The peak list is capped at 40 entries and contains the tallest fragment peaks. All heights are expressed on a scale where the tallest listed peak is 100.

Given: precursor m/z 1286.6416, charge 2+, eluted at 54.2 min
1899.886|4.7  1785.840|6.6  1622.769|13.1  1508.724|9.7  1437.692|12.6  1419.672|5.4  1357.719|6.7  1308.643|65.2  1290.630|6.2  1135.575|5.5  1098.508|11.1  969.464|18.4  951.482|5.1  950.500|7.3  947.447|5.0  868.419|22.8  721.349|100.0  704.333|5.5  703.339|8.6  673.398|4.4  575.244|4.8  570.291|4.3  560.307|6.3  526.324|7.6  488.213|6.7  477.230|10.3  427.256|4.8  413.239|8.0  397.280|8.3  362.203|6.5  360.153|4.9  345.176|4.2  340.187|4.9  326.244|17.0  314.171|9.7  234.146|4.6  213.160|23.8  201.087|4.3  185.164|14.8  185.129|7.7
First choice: VILAEFNYNAEPLETFPFDQSK [confident]
Chemical formula: C120H174N26O37
Theoretical neutral mass: 2571.2533 Da
Residues the ladder does not order: V1-I2, P12-L13, P17-F18, S21-K22
Peak identities: 185.129 -> internal LA, 185.164 -> a2, 201.087 -> internal AE, 213.160 -> b2, 234.146 -> y2, 314.171 -> internal LAE, 326.244 -> b3, 340.187 -> internal EPL, 345.176 -> y3-NH3, 360.153 -> internal PFD, 362.203 -> y3, 397.280 -> b4, 427.256 -> internal ILAE, 477.230 -> y4, 488.213 -> internal PFDQ, 526.324 -> b5, 575.244 -> internal PFDQS, 673.398 -> b6, 703.339 -> y6-H2O, 704.333 -> y6-NH3, 721.349 -> y6, 868.419 -> y7, 950.500 -> b8, 969.464 -> y8, 1098.508 -> y9, 1135.575 -> b10, 1290.630 -> y11-H2O, 1308.643 -> y11, 1419.672 -> y12-H2O, 1437.692 -> y12, 1508.724 -> y13, 1622.769 -> y14, 1785.840 -> y15, 1899.886 -> y16

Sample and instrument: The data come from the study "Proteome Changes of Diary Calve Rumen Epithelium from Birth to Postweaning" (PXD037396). Source organism: Bos taurus. Sample details: strain: Holstein; material: rumen epithelium. Protein cleavage by trypsin. Setup: Q Exactive HF, HCD.